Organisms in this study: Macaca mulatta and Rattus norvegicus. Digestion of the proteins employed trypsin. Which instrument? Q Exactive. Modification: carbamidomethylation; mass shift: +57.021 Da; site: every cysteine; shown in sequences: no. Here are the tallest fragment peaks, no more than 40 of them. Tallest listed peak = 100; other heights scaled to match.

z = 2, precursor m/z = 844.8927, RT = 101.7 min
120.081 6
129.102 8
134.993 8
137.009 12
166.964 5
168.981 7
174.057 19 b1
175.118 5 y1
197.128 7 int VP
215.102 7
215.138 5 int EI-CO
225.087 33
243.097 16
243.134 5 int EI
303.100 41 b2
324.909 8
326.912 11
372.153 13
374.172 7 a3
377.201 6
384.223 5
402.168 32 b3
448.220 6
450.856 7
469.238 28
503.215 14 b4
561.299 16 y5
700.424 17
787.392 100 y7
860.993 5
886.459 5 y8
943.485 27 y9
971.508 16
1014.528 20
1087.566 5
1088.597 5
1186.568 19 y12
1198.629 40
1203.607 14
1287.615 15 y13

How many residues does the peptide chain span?
The peptide has 16 residues.

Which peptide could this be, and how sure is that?
[+42.0106]-MEVTGDAGVPESGEIR
Confidence: 99%

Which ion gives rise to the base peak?
The annotation at m/z 787.392 is y7, which stands for the last 7 residues (PESGEIR), charge 1+.

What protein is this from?
DNA fragmentation factor subunit alpha (DFFA, F7HGW2, Macaca mulatta), residues 1 to 16 (other genes whose proteins hold it: 1).